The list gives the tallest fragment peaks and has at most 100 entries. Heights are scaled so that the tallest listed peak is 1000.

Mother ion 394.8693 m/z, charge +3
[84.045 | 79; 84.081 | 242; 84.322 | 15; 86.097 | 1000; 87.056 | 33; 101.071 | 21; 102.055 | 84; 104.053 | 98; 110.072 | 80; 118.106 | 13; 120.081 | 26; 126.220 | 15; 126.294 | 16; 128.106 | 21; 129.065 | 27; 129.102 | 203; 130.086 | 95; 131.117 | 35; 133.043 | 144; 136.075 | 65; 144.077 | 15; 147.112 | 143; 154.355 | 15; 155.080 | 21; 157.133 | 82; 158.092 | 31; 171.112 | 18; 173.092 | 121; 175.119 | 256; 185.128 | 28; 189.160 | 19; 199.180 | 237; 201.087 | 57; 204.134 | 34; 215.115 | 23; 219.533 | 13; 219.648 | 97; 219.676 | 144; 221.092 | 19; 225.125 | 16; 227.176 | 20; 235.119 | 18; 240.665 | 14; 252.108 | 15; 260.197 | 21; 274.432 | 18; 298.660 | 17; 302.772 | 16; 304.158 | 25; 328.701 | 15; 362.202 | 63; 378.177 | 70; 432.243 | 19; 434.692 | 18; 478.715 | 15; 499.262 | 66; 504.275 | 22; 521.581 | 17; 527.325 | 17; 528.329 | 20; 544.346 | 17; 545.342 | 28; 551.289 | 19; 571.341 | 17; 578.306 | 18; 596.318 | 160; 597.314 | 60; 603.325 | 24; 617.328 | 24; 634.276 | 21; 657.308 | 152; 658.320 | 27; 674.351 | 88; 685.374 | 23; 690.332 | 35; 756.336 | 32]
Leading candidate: LIAEC(cam)PHNTK
Estimated probability: 99%
Alternatives: none in contention
Modified residues: carbamidomethylation on C5
Molecular formula: C50H83N15O16S
Species: Drosophila melanogaster
Measured neutral mass: 1181.586 Da
Marked peaks: immonium E-H2O = 84.045, immonium K-NH3 = 84.081, immonium L/I = 86.097, immonium N = 87.056, immonium E = 102.055, immonium H = 110.072, y1-H2O = 129.102, y1-NH3 = 130.086, immonium C(cam) = 133.043, y1 = 147.112, int IA-CO = 157.133, y3-NH3 2+ = 173.092, int IA = 185.128, a2 = 199.180, int AE = 201.087, b2 = 227.176, int PH = 235.119, int HN = 252.108, y5 2+ = 298.660, y3 = 362.202, y8 2+ = 478.715, y4 = 499.262, y5-H2O = 578.306, y5 = 596.318

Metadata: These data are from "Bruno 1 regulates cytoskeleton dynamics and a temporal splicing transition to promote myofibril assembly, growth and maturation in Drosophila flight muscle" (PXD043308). The sample originates from Drosophila melanogaster. Experimental condition: material: flight muscle. Digestion protease: trypsin. Spectra were acquired by HCD fragmentation; the instrument was Q Exactive HF.